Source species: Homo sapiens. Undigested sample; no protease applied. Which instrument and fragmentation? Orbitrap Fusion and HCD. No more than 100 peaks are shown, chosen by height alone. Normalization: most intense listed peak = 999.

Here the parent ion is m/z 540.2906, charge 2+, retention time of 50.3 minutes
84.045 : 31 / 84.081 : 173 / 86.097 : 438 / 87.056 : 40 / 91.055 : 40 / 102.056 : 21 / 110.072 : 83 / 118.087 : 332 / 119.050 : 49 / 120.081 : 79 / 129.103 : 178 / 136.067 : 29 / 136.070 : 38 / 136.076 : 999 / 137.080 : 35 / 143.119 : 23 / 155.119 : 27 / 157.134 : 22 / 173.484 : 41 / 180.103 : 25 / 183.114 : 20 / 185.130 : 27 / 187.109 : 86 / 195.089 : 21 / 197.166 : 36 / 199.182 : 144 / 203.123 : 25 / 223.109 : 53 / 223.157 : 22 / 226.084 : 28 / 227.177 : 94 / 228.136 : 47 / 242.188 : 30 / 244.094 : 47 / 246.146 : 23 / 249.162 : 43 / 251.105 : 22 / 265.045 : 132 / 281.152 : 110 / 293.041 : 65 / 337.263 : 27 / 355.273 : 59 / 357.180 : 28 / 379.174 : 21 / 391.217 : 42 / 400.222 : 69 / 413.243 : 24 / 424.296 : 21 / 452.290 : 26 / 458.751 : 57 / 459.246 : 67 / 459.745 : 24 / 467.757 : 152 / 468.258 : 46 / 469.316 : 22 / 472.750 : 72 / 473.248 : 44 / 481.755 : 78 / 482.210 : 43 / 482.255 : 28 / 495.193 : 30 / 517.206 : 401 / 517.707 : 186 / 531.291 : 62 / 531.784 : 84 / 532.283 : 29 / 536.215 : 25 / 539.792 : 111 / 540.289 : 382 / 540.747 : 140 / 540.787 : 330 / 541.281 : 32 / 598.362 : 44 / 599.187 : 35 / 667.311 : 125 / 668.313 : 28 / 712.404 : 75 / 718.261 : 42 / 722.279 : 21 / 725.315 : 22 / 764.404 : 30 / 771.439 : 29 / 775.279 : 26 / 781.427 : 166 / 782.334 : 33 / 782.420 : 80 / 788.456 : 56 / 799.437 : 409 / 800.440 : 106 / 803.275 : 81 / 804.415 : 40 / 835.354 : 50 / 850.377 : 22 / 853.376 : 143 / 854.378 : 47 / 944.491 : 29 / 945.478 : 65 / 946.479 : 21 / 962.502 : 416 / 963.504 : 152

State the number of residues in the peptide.
Residues: 9.

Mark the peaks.
y1 +V: 118.087
y2 +Y: 281.152
y6: 725.315
b2 +KL: 242.188
b3 +L: 355.273
b4 +N: 469.316
b5 +E: 598.362
b6 +N: 712.404
b7 +S: 799.437
b7++: 400.222
b8 +Y: 962.502
b8++: 481.755
b3-H2O: 337.263
b4-NH3: 452.290
b7-H2O: 781.427
b7-H2O++: 391.217
b8-H2O: 944.491
b8-NH3: 945.478
b8-H2O++: 472.750
a7: 771.439
prec-H2O++: 531.291
prec-NH3++: 531.784
internal LL-CO: 199.182
internal SY-CO: 223.109
internal NE-H2O: 226.084
internal LL: 227.177
internal LN: 228.136
internal NE: 244.094
internal SY: 251.105
internal LNE: 357.180
imm(E-H2O): 84.045
imm(K-NH3): 84.081
imm(L/I): 86.097
imm(N): 87.056
imm(E): 102.056
imm(Y): 136.076
imm(Y) M+1: 137.080
b8-H2O++ M+1: 473.248
b8++ M+1: 482.255
prec-NH3++ M+1: 532.283
b7 M+1: 800.440
b8-NH3 M+1: 946.479
b8 M+1: 963.504

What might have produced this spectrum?
1) KLLNENSYV (confident)

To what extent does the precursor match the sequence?
The calculated m/z is 540.2902, so the error is +0.7 ppm.

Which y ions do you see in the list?
y1, y2 and y6.

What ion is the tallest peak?
The ion imm(Y) gives the peak at m/z 136.076; it corresponds to the immonium ion of tyrosine.

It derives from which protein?
Transferrin receptor protein 1 (TFRC, P02786), residues 145 to 153.